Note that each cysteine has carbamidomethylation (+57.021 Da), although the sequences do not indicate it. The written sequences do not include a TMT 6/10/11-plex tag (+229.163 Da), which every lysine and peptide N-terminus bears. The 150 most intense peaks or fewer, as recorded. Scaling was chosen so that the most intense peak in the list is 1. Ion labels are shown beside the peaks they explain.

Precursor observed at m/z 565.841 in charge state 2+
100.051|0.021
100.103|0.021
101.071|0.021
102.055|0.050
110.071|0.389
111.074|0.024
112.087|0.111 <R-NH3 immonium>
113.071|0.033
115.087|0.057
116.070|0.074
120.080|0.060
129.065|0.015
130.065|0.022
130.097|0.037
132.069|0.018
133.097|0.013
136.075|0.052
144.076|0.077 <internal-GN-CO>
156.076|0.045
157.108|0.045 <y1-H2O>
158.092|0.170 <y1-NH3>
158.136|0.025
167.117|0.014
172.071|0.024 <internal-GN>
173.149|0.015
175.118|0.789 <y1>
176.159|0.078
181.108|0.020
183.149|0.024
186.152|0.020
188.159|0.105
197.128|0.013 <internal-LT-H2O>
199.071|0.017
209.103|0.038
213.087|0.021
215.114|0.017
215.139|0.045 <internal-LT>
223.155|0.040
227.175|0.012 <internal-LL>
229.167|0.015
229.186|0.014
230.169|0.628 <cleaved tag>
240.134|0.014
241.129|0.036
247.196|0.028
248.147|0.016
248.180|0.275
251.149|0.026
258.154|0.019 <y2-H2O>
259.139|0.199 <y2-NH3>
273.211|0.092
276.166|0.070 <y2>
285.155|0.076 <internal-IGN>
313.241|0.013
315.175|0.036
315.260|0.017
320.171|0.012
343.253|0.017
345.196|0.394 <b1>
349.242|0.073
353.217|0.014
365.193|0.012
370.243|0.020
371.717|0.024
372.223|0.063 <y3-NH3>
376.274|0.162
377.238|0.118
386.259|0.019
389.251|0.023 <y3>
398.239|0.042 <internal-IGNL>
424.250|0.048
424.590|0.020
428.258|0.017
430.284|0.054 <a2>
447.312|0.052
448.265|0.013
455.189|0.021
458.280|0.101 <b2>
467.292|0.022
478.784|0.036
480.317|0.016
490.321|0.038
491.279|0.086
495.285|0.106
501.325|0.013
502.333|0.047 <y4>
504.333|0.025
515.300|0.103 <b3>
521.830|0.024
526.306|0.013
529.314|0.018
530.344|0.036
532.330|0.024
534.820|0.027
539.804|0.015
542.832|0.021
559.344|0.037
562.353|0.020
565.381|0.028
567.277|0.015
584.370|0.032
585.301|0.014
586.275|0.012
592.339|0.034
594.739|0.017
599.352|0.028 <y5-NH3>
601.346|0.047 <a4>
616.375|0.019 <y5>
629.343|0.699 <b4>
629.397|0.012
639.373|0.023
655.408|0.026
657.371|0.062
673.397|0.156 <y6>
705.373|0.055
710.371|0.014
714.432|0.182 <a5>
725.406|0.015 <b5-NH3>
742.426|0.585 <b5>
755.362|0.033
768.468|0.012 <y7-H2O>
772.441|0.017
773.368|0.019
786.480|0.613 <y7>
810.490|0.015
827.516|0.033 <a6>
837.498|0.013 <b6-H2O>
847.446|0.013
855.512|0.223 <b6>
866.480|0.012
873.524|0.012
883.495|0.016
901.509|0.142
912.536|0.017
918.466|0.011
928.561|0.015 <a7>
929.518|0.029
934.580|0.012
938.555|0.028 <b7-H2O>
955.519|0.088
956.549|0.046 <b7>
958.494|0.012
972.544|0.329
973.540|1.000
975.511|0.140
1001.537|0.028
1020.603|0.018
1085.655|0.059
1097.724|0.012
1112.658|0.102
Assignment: DIGNLLTR (very strong)
PTMs: only the fixed ones; Calculated mass: 1129.6658 Da; Bonds covered: 7 of 7; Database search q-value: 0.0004; Protein match: Arginine-hydroxylase NDUFAF5, mitochondrial (NEMVEDRAFT_v1g101521, A7S2A7); Location: 205-212; Species: Nematostella vectensis; Observed mass: 1129.667 Da

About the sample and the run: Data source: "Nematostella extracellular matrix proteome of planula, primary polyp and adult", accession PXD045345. Sample species: Nematostella vectensis. The digestion used trypsin. Acquisition instrument: Q Exactive.